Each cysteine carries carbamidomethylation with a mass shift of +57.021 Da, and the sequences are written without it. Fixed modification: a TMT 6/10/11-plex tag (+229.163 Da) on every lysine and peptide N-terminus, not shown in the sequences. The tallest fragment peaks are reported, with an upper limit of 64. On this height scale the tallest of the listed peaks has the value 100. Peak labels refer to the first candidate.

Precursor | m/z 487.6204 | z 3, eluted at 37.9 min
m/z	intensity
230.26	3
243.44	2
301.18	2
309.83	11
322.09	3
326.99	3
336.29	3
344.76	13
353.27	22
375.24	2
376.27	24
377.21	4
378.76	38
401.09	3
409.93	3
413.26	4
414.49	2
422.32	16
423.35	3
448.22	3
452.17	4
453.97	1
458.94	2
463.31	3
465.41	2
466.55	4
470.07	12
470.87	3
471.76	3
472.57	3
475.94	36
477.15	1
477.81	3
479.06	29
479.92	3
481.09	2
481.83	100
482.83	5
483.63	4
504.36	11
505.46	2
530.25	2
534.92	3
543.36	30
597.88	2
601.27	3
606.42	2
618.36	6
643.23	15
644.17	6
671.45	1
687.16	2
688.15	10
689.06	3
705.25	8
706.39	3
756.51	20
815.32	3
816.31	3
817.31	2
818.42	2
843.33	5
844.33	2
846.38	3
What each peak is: {"y1 +K": 376.27, "y2 +Q": 504.36, "y3 +N": 618.36, "y3^2": 309.83, "y4 +S": 705.25, "y4^2": 353.27, "y5^2 +L": 409.93, "b4": 643.23, "b5 +L": 756.51, "b5^2": 378.76, "b6 +S": 843.33, "b6^2": 422.32, "b7^2 +N": 479.06, "b8^2 +Q": 543.36, "precursor-18^3": 481.83, "y1 13C": 377.21, "y2 13C": 505.46, "b4 13C": 644.17, "y4 13C": 706.39, "b6 13C": 844.33}
Candidates, best first:
1. EGNILSNQK [99%]
Mods: only the fixed ones | Chemical formula: C57[13C]8H111N15[15N]2O20 | Monoisotopic mass: 1459.8400 Da | Precursor error: -0.5 ppm | Intensity explained: 68%

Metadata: Taxon: Mus musculus. Digest: trypsin. Fragmentation method: CID. Expect fragment mass errors of up to 0.5 m/z.